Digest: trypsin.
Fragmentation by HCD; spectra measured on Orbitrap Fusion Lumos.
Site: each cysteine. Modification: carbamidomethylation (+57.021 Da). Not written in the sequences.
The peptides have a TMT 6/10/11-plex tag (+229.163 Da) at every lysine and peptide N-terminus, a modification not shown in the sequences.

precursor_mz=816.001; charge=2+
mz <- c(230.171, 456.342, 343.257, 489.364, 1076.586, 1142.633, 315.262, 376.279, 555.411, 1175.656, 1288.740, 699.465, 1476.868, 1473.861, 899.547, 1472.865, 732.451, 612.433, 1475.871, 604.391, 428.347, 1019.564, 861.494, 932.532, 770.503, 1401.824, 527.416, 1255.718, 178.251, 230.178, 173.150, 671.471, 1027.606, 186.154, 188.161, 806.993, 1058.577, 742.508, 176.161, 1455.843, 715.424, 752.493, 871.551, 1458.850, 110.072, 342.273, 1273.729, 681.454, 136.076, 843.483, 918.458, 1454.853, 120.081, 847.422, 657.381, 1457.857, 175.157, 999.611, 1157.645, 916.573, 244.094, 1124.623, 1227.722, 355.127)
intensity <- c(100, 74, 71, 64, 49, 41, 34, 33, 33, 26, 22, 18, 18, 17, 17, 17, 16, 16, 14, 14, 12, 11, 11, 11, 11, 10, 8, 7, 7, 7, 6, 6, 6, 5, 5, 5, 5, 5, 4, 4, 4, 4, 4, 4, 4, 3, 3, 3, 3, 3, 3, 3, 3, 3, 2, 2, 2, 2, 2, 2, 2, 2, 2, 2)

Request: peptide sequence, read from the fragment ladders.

The 2+ precursor at m/z 816.001 corresponds to a neutral mass of 1629.987 Da.

We read the y series from the C-terminus, starting from water plus a proton (19.018):
y1 376.279: +357.261 = K(+229.16)
y2 489.364: +113.085 = L/I
y3 604.391: +115.027 = D
y4 732.451: +128.060 = Q
y5 861.494: +129.043 = E
y6 932.532: +71.038 = A
y7 1019.564: +87.032 = S
y8 1076.586: +57.022 = G
y9 1175.656: +99.070 = V
y10 1288.740: +113.084 = L/I
From the final y ion to the full peptide (MH+): 342.25 = L/I with the terminal +229.16

b ladder, read from the N-terminal end, beginning with a proton (1.007):
b1 343.257: +342.250 = L/I with the terminal +229.16
b2 456.342: +113.085 = L/I
b3 555.411: +99.069 = V
b4 612.433: +57.022 = G
b5 699.465: +87.032 = S
b6 770.503: +71.038 = A
b7 899.547: +129.044 = E
b8 1027.606: +128.059 = Q
b9 1142.633: +115.027 = D
b10 1255.718: +113.085 = L/I
Step from the last b ion to MH+ less water: 357.27 = K(+229.16)

The spectrum is assigned to LLVGSAEQDLK, calculated mass 1629.971 Da. Telling L from I takes more than these masses.

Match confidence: near certain
Ions assigned: {"230.171": "cleaved tag", "244.094": "internal QD", "315.262": "a1", "343.257": "b1", "376.279": "y1", "428.347": "a2", "456.342": "b2", "489.364": "y2", "527.416": "a3", "555.411": "b3", "604.391": "y3", "612.433": "b4", "671.471": "a5", "681.454": "b5-H2O", "699.465": "b5", "715.424": "y4-NH3", "732.451": "y4", "742.508": "a6", "752.493": "b6-H2O", "770.503": "b6", "806.993": "parent-H2O^2", "843.483": "y5-H2O", "861.494": "y5", "871.551": "a7", "899.547": "b7", "932.532": "y6", "999.611": "a8", "1019.564": "y7", "1027.606": "b8", "1058.577": "y8-H2O", "1076.586": "y8", "1124.623": "b9-H2O", "1142.633": "b9", "1157.645": "y9-H2O", "1175.656": "y9", "1227.722": "a10", "1255.718": "b10", "1288.740": "y10"}